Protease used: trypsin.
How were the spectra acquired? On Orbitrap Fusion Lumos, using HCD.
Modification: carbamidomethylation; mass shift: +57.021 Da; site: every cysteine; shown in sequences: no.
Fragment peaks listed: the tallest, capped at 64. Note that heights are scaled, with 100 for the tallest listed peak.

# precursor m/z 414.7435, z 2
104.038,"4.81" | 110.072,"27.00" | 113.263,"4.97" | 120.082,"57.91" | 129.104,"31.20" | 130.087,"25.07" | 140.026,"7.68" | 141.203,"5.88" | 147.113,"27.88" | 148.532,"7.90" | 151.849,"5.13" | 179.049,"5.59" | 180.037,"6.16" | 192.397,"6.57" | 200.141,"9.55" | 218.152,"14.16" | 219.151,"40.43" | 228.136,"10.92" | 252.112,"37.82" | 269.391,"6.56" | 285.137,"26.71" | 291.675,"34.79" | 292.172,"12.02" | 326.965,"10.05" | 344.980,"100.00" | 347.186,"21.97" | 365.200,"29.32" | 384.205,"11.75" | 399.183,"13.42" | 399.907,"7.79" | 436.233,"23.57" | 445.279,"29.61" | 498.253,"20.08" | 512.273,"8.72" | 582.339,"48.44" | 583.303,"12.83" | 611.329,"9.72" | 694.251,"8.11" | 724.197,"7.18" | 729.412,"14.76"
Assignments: H immonium 110.072 | F immonium 120.082 | y1-H2O 129.104 | y1-NH3 130.087 | y1 147.113 | y2-H2O 200.141 | y2 218.152 | a2 219.151 | int. NL 228.136 | int. HN 252.112 | int. FH 285.137 | y5++ 291.675 | y6++ 365.200 | b3 384.205 | int. FHN 399.183 | int. HNLA 436.233 | y4 445.279 | b4 498.253 | y5 582.339 | b5 611.329 | y6 729.412
Peptide matches:
1. VFHNLAK (secure)
Molecular formula: C39H61N11O9
Calculated mass: 827.4654 Da
Precursor mass error: +8.5 ppm
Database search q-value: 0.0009
Measured neutral mass: 827.472 Da